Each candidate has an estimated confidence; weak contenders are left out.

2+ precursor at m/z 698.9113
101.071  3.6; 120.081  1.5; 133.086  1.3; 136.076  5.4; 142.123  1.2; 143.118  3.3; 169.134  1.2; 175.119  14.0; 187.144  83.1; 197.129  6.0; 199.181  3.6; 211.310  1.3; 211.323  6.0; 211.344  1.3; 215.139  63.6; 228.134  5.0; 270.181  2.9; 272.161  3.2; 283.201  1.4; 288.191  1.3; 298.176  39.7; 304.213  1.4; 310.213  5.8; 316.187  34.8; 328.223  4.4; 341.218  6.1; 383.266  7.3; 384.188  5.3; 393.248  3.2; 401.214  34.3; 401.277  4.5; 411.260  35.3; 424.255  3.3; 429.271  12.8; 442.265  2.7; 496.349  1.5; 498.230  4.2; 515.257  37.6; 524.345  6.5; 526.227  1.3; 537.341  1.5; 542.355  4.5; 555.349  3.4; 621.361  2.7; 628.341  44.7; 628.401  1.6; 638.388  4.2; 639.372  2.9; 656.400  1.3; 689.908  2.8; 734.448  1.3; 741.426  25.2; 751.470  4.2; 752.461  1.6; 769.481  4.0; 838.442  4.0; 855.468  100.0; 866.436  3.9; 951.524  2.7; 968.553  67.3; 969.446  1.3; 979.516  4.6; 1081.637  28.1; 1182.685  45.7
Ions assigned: y1 at 175.119, y3 at 401.214, y4 at 515.257, y5 at 628.341, y6 at 741.426, y7 at 855.468, y8 at 968.553, y9 at 1081.637, y10 at 1182.685, b2 at 215.139, b3 at 316.187, b4 at 429.271, b5 at 542.355, b6 at 656.400, b7 at 769.481, y3-NH3 at 384.188, y4-NH3 at 498.230, y7-NH3 at 838.442, y8-NH3 at 951.524, b2-H2O at 197.129, b3-H2O at 298.176, b4-H2O at 411.260, b5-H2O at 524.345, b6-H2O at 638.388, b6-NH3 at 639.372, b7-H2O at 751.470, b7-NH3 at 752.461, a2 at 187.144, a3 at 288.191, a4 at 401.277, a6 at 628.401, parent-H2O²⁺ at 689.908, int IN at 228.134, int LTL-H2O at 310.213, int LTL at 328.223, int LIN at 341.218, int TLIN at 442.265
Peptide call: TLTLINLLNPER (secure, 99%)
PTMs: none
Matched intensity: 91%
Bonds covered: 9 of 11
Protein match: Sll0456 protein (sll0456, Q55184)
Residues: 98-109
Measured neutral mass: 1395.808 Da

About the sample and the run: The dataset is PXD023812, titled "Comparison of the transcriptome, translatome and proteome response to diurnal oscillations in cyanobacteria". organism=Synechocystis sp. PCC 6803 substr. GT-I. Experimental condition: strain: PCC 6803 substrain GT-I; material: cells; medium: BG-11; setting: turbidostat photobioreactor, artificial day-night light regime, 7% CO2. Digestion enzyme: trypsin. Spectra from Q Exactive HF, fragmentation method HCD.